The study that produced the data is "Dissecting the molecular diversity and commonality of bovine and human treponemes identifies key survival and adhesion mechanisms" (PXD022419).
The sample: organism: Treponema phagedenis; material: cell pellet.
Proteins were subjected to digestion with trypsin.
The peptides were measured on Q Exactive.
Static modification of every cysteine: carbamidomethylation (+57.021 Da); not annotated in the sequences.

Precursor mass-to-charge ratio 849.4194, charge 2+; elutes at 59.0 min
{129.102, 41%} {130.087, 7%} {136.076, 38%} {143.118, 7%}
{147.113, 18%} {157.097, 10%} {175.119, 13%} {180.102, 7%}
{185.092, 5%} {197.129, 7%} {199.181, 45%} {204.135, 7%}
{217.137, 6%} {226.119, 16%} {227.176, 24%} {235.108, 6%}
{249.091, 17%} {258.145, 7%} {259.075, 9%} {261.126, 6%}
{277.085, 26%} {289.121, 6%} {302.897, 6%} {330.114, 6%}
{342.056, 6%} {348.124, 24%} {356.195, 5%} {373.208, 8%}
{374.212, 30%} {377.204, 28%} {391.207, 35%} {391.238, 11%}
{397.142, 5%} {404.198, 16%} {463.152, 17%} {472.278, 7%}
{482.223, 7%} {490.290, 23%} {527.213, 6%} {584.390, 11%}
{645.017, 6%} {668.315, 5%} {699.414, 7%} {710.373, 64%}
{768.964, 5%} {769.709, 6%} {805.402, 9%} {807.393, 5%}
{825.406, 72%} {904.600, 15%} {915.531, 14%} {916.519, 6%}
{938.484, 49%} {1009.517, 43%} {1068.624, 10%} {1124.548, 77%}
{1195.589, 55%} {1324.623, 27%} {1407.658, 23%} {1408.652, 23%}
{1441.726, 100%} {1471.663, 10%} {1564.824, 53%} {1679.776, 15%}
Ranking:
- LIM(ox)EADALDGYLTEK (almost certain, 99%)
Modifications: oxidation on M3; Chemical formula: C74H120N16O27S; Precursor error: +0.8 ppm; Share of listed intensity explained: 66%; Bond coverage: 11 of 14; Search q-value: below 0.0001; From protein: Uracil phosphoribosyltransferase (upp, A0A0B7GS01); Precursor neutral mass: 1696.824 Da; Residues whose order the peaks leave open: G10-Y11, T13-E14
Explained peaks: 1124.548 = y10, 825.406 = y7, 710.373 = y6, 1195.589 = y11, 938.484 = y8, 199.181 = a2, 1009.517 = y9, 129.102 = y1-H2O, 136.076 = imm(Y), 374.212 = b3, 377.204 = y3, 1324.623 = y12, 277.085 = int(M(ox)E), 227.176 = b2, 348.124 = int(M(ox)EA), 490.290 = y4, 1408.652 = y13-CH4SO 13C, 1407.658 = y13-CH4SO, 147.113 = y1, 463.152 = int(M(ox)EAD), 249.091 = int(M(ox)E-CO), 404.198 = y7-H2O++, 1471.663 = y13, 259.075 = int(M(ox)E-H2O), 130.087 = y1-NH3, 258.145 = y2-H2O, 472.278 = y4-H2O, 330.114 = int(M(ox)EA-H2O), 261.126 = int(IM(ox)), 807.393 = y7-H2O, 356.195 = b3-H2O